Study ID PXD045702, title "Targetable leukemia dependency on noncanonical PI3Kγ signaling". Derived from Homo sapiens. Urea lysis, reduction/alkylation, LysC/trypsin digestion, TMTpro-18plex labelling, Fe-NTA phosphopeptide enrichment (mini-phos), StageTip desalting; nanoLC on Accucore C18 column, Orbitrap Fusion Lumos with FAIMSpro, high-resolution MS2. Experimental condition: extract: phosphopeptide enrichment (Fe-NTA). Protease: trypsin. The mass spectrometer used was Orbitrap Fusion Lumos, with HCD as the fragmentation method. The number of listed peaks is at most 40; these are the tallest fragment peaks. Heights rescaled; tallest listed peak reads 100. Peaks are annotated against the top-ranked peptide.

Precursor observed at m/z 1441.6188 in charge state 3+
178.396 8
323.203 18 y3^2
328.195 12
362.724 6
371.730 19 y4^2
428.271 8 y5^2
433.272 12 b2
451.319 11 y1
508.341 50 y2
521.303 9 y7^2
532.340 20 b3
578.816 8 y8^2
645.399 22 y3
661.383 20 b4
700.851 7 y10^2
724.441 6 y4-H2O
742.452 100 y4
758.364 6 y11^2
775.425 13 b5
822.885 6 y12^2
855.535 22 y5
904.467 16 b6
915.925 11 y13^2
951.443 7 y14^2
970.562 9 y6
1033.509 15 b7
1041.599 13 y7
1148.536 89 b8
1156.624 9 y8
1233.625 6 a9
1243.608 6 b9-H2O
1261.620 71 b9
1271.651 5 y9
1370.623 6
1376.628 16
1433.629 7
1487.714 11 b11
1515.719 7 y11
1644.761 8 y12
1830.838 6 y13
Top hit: (+304.21)-GAVENEEDLPELS(+79.97)DS(+79.97)GDEAAWEDEDDADLPHGK(+304.21) 99%
Modifications: a TMTpro tag on the N-terminus, phosphorylation on S13, phosphorylation on S15 and a TMTpro tag on K33
Chemical formula: C163[13C]14H268N40[15N]4O77P2
Calculated mass: 4321.8234 Da
Error: +2.6 ppm
Explained intensity: 92%
Backbone bonds with an ion: 23 of 32
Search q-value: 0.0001
Protein: Protein arginine N-methyltransferase 3 (PRMT3, O60678)
Position in protein: 13-45